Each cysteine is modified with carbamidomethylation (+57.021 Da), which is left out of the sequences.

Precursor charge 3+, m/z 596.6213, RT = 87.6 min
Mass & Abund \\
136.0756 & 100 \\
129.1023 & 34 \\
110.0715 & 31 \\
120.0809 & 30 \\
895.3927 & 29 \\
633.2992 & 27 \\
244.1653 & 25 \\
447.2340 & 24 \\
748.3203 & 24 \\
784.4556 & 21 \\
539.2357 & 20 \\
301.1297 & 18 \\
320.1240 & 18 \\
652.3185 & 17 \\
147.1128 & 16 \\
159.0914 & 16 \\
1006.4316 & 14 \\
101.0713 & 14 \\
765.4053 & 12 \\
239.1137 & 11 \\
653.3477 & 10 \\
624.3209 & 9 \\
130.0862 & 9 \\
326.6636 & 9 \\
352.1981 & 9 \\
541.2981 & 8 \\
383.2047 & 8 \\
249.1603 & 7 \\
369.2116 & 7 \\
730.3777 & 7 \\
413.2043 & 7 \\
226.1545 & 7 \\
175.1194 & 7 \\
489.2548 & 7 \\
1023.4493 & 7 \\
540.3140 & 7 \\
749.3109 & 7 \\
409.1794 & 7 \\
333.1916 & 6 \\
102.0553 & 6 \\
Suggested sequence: YHTHLLQFDGEGGWK
ID confidence: 0.99
Mods: none; Chemical formula: C83H114N22O23; Calculated monoisotopic mass: 1786.8427 Da; Mass error: -0.4 ppm; Matched intensity: 81%; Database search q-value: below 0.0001; From protein: ATP-binding cassette sub-family D member 1 (Abcd1, P48410); Residues: 666-680; Organism: Mus musculus; Measured neutral mass: 1786.842 Da
Annotated peaks: imm(Q) (101.0713), imm(E) (102.0553), imm(H) (110.0715), imm(F) (120.0809), y1-H2O+ (129.1023), y1-NH3+ (130.0862), imm(Y) (136.0756), y1+ (147.1128), imm(W) (159.0914), HT internal (239.1137), b2+ (301.1297), FDG internal (320.1240), b5++ (326.6636), y2+ (333.1916), THL internal (352.1981), b6++ (383.2047), y4+ (447.2340), HTHL internal (489.2548), b4+ (539.2357), a5+ (624.3209), y6+ (633.2992), b5+ (652.3185), y7+ (748.3203), b6+ (765.4053), y8+ (895.3927), y9-NH3+ (1006.4316), y9+ (1023.4493)

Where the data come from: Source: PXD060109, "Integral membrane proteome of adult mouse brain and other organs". The analysed material came from Mus musculus. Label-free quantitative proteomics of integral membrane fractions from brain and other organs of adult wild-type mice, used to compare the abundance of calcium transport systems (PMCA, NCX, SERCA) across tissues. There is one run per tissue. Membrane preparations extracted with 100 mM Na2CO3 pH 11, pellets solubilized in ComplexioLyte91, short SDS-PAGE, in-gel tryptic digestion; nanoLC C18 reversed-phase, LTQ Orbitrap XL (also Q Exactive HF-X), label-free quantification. Experimental condition: genotype: wild type; material: intestine; extract: integral membrane fraction (carbonate-extracted); time: adult. Proteins were proteolysed with trypsin.